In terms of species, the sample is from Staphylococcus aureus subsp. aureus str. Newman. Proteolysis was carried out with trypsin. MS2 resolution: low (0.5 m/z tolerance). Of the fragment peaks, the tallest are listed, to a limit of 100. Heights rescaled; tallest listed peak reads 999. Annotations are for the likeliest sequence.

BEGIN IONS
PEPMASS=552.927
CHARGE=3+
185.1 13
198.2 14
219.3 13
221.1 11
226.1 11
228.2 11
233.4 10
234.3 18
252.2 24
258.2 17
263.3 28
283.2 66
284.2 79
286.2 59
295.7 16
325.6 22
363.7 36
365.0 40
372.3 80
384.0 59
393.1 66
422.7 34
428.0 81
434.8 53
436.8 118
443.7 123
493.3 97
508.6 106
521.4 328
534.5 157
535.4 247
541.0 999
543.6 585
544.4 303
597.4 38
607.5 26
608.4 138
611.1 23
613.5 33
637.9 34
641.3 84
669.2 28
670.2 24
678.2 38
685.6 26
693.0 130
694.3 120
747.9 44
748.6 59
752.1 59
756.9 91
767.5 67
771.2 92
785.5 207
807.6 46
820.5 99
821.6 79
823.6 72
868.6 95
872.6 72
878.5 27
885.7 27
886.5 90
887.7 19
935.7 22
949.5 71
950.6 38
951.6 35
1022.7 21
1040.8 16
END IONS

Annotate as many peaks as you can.
y7+: 785.5
b5+: 608.4
y8++: 443.7
y12-H2O++: 694.3
b7++: 436.8
b9++ or y13-H2O+++: 508.6
b6+ or y13++: 771.2
y8+: 886.5
y5+: 641.3
b7-H2O++: 428.0
y2+: 284.2
b7+: 872.6
b13++: 752.1
b2+: 252.2
y8+ isotope: 887.7

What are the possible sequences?
DK(+8.01)INEYTGSNNEEK(+8.01) - secure

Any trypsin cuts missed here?
It has none.

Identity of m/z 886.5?
Ion: y8+. m/z: 886.5. Corresponds to the last 8 residues (TGSNNEEK), charge 1+.

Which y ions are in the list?
y2, y5, y7 and y8.

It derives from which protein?
Uncharacterized protein (NWMN_1526, A0A0H3KGW2), residues 27 to 40.